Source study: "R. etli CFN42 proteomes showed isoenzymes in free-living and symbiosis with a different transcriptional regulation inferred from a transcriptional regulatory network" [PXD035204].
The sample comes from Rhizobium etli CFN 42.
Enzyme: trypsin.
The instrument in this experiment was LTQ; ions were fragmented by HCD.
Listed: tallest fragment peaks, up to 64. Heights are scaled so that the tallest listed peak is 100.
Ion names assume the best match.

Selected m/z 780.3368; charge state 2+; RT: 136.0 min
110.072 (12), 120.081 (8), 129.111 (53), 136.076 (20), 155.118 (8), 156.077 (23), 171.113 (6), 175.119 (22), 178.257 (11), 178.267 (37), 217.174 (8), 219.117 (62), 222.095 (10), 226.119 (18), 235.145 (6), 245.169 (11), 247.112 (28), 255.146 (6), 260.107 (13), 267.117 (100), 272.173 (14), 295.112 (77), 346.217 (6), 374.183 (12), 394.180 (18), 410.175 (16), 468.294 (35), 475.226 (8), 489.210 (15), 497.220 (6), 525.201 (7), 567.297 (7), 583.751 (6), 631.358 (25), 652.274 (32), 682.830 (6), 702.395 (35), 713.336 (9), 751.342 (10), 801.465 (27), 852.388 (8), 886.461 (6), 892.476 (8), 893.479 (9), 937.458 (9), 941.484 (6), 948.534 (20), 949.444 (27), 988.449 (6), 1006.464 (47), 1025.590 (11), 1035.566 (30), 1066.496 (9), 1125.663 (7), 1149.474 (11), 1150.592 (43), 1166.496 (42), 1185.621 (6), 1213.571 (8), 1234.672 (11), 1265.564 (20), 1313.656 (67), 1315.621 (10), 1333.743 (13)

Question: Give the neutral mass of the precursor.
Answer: First m/z − 1.00728, then × 2: 1558.659 Da.

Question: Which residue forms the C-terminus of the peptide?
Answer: It is histidine (H).

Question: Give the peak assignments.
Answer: 110.072 -> imm. H, 120.081 -> imm. F, 136.076 -> imm. Y, 156.077 -> y1, 267.117 -> a2, 295.112 -> b2, 374.183 -> y3, 394.180 -> b3, 475.226 -> y8(2+), 489.210 -> y4, 583.751 -> y10(2+), 652.274 -> y5, 751.342 -> y6, 852.388 -> y7, 949.444 -> y8, 988.449 -> y9-H2O, 1006.464 -> y9, 1166.496 -> y10, 1265.564 -> y11

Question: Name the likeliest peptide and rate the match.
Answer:
- MYVC[Carbamidomethyl]GPTVYDFAH 0.99